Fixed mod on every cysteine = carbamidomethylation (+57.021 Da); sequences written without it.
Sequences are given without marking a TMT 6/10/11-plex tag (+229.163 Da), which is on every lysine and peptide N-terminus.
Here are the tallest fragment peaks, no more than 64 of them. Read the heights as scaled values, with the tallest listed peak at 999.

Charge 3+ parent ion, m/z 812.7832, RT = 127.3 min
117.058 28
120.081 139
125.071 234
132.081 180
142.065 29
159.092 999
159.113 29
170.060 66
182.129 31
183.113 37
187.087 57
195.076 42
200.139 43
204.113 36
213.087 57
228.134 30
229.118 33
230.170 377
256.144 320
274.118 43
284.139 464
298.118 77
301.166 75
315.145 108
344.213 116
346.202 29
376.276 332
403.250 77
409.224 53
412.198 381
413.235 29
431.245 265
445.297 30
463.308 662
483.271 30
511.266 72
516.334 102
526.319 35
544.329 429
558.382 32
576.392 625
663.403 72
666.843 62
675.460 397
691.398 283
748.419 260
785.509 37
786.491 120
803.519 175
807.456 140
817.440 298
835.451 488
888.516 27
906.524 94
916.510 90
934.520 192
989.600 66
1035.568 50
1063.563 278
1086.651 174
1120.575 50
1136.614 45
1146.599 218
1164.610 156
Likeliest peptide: NSLFGSVETWPWQVLSK, 0.99
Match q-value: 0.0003; Protein's organism: Homo sapiens; Precursor neutral mass: 2435.328 Da
Ion assignments: 159.092 (imm. W), 463.308 (y2), 576.392 (y3), 835.451 (b6), 284.139 (internal WP), 544.329 (b3), 675.460 (y4), 412.198 (internal PWQ), 230.170 (whole tag), 376.276 (y1), 256.144 (internal WP-CO), 817.440 (b6-H2O), 691.398 (b4), 1063.563 (b8), 431.245 (b2), 748.419 (b5), 1146.599 (b9-H2O), 934.520 (b7), 803.519 (y5), 1086.651 (y7), 1164.610 (b9), 807.456 (a6), 120.081 (imm. F), 786.491 (y5-NH3), 344.213 (b1), 315.145 (internal WQ), 516.334 (a3), 906.524 (a7), 916.510 (b7-H2O), 403.250 (a2), 511.266 (internal PWQV), 663.403 (a4), 989.600 (y6), 1035.568 (a8), 1136.614 (a9), 200.139 (internal QV-CO), 785.509 (y5-H2O), 526.319 (b3-H2O), 229.118 (internal VE), 558.382 (y3-H2O), 445.297 (y2-H2O), 228.134 (internal QV), 413.235 (b2-H2O)

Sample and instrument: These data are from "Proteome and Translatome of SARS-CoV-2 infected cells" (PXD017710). The sample originates from Homo sapiens. Sample details: run type: fraction series; material: cells; fraction: 8. The proteins were cleaved with trypsin. Instrument: Q Exactive HF (fragmentation by HCD).